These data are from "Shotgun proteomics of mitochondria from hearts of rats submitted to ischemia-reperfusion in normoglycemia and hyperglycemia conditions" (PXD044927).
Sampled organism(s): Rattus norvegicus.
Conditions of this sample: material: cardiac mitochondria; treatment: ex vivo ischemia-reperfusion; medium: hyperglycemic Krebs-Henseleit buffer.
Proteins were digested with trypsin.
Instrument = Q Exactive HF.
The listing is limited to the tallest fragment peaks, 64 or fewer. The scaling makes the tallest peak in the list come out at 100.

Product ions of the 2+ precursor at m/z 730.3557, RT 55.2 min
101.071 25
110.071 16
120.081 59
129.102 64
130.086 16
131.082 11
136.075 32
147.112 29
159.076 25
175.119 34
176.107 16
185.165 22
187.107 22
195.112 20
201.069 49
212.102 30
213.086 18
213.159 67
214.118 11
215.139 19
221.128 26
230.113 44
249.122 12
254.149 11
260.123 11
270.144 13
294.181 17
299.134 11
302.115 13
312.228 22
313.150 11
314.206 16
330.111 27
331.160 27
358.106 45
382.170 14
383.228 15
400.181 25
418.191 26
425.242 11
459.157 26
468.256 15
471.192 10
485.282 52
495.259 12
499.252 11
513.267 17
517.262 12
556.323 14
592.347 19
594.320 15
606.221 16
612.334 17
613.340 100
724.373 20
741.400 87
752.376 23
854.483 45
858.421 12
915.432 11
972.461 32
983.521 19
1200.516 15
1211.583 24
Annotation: 175.12 -> y1+ +R, 485.28 -> y4+ +PNV, 556.32 -> y5+ +A, 613.34 -> y6+ +G, 741.40 -> y7+ +Q, 854.48 -> y8+ +I, 983.52 -> y9+ +E, 1211.58 -> y10+ +C[Nethylmaleimide], 249.12 -> b2+ +FT, 606.22 -> b4+ +C[Nethylmaleimide]E, 468.26 -> y4-NH3+, 724.37 -> y7-NH3+, 221.13 -> a2+, 471.19 -> internal-C[Nethylmaleimide]EI, 101.07 -> Q immonium, 120.08 -> F immonium
Candidates, best first:
1. FTC[Nethylmaleimide]EIQGAPNVR, probability 99%
PTMs: N-ethylmaleimide on C3; Calculated mass: 1458.6925 Da; Neutral mass: 1458.697 Da; Residues whose order the peaks leave open: F1-T2, P9-V11